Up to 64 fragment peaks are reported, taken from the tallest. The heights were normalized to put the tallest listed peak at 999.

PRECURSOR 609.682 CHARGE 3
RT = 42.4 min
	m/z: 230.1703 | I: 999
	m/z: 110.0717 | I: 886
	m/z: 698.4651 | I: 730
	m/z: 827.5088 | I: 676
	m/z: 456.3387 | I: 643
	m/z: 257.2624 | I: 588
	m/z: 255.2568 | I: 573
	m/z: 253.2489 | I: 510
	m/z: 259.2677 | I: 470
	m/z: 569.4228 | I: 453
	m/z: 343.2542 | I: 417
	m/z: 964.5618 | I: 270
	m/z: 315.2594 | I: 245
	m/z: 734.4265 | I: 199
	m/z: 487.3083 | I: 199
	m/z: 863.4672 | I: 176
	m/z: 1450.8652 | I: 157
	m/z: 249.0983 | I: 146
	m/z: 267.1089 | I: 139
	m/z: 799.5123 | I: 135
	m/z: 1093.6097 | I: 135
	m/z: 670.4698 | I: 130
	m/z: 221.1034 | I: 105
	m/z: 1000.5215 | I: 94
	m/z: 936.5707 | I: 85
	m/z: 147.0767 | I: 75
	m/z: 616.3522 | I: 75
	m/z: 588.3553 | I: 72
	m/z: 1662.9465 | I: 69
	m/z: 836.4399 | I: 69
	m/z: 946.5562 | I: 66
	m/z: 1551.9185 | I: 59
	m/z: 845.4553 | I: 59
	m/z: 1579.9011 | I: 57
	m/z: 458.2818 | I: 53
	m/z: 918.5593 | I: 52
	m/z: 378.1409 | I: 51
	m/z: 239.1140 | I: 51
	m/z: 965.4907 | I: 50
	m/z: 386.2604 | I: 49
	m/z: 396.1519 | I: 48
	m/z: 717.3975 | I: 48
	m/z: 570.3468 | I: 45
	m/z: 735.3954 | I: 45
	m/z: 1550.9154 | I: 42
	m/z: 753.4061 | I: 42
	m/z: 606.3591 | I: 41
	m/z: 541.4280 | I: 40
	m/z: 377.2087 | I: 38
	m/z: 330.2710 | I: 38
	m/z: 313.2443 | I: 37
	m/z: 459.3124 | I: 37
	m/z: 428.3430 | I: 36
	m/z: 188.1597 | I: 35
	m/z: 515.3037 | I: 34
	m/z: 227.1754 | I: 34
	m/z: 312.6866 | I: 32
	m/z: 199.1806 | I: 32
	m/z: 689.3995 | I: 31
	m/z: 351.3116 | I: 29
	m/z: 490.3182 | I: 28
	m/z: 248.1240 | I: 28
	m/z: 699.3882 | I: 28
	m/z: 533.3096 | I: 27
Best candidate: [+229.1629]-ILLEEHEK[+229.1629]ETQ (99%)
Mods: a TMT 6/10/11-plex tag on the N-terminus and a TMT 6/10/11-plex tag on K8; Intensity explained: 73%; Backbone bonds with an ion: 10 of 10; Protein match: Cupin type-1 domain-containing protein (KIW84_056028, A0A9D4X1R0); Position in protein: 196-206; Residues whose order the peaks leave open: none
Interpreted peaks:
	m/z: 230.1703 | I: 999 <intact tag>
	m/z: 110.0717 | I: 886 <immonium H>
	m/z: 698.4651 | I: 730 <b4>
	m/z: 827.5088 | I: 676 <b5>
	m/z: 456.3387 | I: 643 <b2>
	m/z: 257.2624 | I: 588 <unassigned>
	m/z: 255.2568 | I: 573 <unassigned>
	m/z: 253.2489 | I: 510 <unassigned>
	m/z: 259.2677 | I: 470 <unassigned>
	m/z: 569.4228 | I: 453 <b3>
	m/z: 343.2542 | I: 417 <b1>
	m/z: 964.5618 | I: 270 <b6>
	m/z: 315.2594 | I: 245 <a1>
	m/z: 734.4265 | I: 199 <y4>
	m/z: 487.3083 | I: 199 <EK[+229.1629] internal>
	m/z: 863.4672 | I: 176 <y5>
	m/z: 1450.8652 | I: 157 <b8>
	m/z: 249.0983 | I: 146 <EH-H2O internal>
	m/z: 267.1089 | I: 139 <EH internal>
	m/z: 799.5123 | I: 135 <a5>
	m/z: 1093.6097 | I: 135 <b7>
	m/z: 670.4698 | I: 130 <a4>
	m/z: 221.1034 | I: 105 <unassigned>
	m/z: 1000.5215 | I: 94 <y6>
	m/z: 936.5707 | I: 85 <a6>
	m/z: 147.0767 | I: 75 <y1>
	m/z: 616.3522 | I: 75 <EK[+229.1629]E internal>
	m/z: 588.3553 | I: 72 <K[+229.1629]ET internal>
	m/z: 1662.9465 | I: 69 <b10-H2O>
	m/z: 836.4399 | I: 69 <unassigned>
	m/z: 946.5562 | I: 66 <b6-H2O>
	m/z: 1551.9185 | I: 59 <a9>
	m/z: 845.4553 | I: 59 <y5-H2O>
	m/z: 1579.9011 | I: 57 <b9>
	m/z: 458.2818 | I: 53 <unassigned>
	m/z: 918.5593 | I: 52 <unassigned>
	m/z: 378.1409 | I: 51 <EEH-H2O internal>
	m/z: 239.1140 | I: 51 <EH-CO internal>
	m/z: 965.4907 | I: 50 <unassigned>
	m/z: 386.2604 | I: 49 <unassigned>
	m/z: 396.1519 | I: 48 <EEH internal>
	m/z: 717.3975 | I: 48 <y4-NH3>
	m/z: 570.3468 | I: 45 <K[+229.1629]ET-H2O internal>
	m/z: 735.3954 | I: 45 <unassigned>
	m/z: 1550.9154 | I: 42 <unassigned>
	m/z: 753.4061 | I: 42 <EHEK[+229.1629] internal>
	m/z: 606.3591 | I: 41 <unassigned>
	m/z: 541.4280 | I: 40 <a3>
	m/z: 377.2087 | I: 38 <unassigned>
	m/z: 330.2710 | I: 38 <unassigned>
	m/z: 313.2443 | I: 37 <unassigned>
	m/z: 459.3124 | I: 37 <EK[+229.1629]-CO internal>
	m/z: 428.3430 | I: 36 <a2>
	m/z: 188.1597 | I: 35 <unassigned>
	m/z: 515.3037 | I: 34 <unassigned>
	m/z: 227.1754 | I: 34 <LL internal>
	m/z: 312.6866 | I: 32 <unassigned>
	m/z: 199.1806 | I: 32 <LL-CO internal>
	m/z: 689.3995 | I: 31 <unassigned>
	m/z: 351.3116 | I: 29 <unassigned>
	m/z: 490.3182 | I: 28 <unassigned>
	m/z: 248.1240 | I: 28 <y2>
	m/z: 699.3882 | I: 28 <unassigned>
	m/z: 533.3096 | I: 27 <unassigned>

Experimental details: The sample analysed here came from Lathyrus oleraceus subsp. oleraceus. Sample details: material: seed protein isolate. The digesting enzyme was trypsin. Measured on Q Exactive.